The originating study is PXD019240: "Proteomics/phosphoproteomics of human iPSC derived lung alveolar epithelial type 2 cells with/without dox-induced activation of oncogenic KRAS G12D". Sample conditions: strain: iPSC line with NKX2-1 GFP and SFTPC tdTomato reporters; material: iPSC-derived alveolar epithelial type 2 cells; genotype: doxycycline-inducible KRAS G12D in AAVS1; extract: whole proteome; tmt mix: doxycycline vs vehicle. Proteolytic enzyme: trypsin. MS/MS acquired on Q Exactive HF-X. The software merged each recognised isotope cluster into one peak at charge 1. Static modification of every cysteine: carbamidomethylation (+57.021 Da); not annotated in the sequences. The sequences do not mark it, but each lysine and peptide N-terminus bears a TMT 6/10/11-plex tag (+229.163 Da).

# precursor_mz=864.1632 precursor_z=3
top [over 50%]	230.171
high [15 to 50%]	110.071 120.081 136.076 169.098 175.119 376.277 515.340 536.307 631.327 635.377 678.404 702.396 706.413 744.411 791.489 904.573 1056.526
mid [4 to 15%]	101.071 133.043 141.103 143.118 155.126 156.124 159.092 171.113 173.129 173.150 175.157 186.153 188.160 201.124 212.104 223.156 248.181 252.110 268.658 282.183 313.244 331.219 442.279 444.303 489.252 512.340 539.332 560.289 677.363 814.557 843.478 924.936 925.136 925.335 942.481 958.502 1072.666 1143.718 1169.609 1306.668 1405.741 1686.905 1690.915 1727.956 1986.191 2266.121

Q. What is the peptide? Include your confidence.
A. {"TLAYLLPAIVHINHQPYLER": "99%"}

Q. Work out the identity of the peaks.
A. 101.071 = imm(Q), 110.071 = imm(H), 136.076 = imm(Y), 175.119 = y1, 230.171 = intact tag, 282.183 = int LPA, 331.219 = b1, 444.303 = b2, 515.340 = b3, 677.363 = y5, 678.404 = b4, 791.489 = b5, 904.573 = b6, 942.481 = y7, 1056.526 = y8, 1072.666 = b8, 1169.609 = y9, 1306.668 = y10, 1405.741 = y11, 1686.905 = y14

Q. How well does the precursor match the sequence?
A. m/z calculated: 864.1617. Resulting error: +1.7 ppm.